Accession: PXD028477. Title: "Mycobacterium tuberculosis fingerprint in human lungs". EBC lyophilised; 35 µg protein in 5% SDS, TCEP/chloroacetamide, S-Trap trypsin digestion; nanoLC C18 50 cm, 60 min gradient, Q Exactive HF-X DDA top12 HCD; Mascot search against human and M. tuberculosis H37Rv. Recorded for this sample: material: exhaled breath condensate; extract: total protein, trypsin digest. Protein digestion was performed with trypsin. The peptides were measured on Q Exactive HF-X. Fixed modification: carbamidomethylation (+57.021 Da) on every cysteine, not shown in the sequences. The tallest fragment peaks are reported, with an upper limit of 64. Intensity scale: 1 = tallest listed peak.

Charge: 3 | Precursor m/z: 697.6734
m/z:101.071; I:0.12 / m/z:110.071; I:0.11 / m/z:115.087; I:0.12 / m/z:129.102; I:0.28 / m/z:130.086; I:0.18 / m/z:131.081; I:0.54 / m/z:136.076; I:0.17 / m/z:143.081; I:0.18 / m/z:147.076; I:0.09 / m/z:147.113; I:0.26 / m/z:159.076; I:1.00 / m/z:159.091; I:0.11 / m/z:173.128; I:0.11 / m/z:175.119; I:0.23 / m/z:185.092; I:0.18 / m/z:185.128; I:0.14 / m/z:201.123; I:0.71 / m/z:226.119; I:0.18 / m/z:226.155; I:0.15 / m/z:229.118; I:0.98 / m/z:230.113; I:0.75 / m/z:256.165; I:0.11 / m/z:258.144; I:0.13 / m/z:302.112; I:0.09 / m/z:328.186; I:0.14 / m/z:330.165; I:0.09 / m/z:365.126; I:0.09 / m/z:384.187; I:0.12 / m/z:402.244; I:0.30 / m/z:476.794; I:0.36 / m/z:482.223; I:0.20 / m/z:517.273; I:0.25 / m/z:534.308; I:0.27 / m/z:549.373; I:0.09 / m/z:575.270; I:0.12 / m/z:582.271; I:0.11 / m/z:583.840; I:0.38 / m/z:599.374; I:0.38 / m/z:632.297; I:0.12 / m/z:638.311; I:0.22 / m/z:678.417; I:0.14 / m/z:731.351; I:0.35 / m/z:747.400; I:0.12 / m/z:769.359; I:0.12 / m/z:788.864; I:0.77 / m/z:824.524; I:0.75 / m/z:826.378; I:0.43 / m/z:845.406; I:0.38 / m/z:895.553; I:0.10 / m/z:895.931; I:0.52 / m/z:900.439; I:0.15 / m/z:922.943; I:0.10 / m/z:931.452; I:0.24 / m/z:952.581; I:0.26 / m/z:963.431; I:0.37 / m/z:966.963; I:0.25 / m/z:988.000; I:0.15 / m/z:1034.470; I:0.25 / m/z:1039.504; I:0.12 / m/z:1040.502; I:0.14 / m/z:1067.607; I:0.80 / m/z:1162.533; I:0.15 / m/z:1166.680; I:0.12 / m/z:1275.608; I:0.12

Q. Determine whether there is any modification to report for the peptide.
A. Negative.

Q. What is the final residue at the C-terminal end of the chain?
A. R = arginine.

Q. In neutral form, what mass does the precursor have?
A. 2089.998 Da, found by subtracting 1.00728 from the m/z and multiplying the difference by 3.

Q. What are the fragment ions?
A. {"175.119": "y1 +R", "402.244": "y3 +QV", "517.273": "y4 +D", "632.297": "y5 +D", "769.359": "y6 +H", "826.378": "y7 +G", "963.431": "y8 +H", "482.223": "y8++", "1034.470": "y9 +A", "1162.533": "y10 +Q", "1275.608": "y11 +L", "638.311": "y11++", "731.351": "y12++ +W", "788.864": "y13++ +D", "845.406": "y14++ +L", "895.931": "y15++ +T", "931.452": "y16++ +A", "966.963": "y17++ +A", "159.076": "b2 +SA", "230.113": "b3 +A", "922.943": "y16-NH3++", "384.187": "b5-H2O", "1039.504": "b10-H2O", "1040.502": "b10-NH3", "131.081": "a2", "115.087": "AA-CO internal", "143.081": "AA internal", "302.112": "DW internal", "330.165": "TLD internal", "101.071": "immonium Q", "110.071": "immonium H", "159.091": "immonium W"}

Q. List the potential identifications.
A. SAAATLDWLQAHGHDDQVR - 99%
Likely interfering peptide: DLVDGAPKPLLEK/2 at m/z 697.90, with y1 147.113, b2 229.118, b3 328.186, y5 599.374, y7 824.524, y8 895.553, y9 952.581, y10 1067.607, y11 1166.680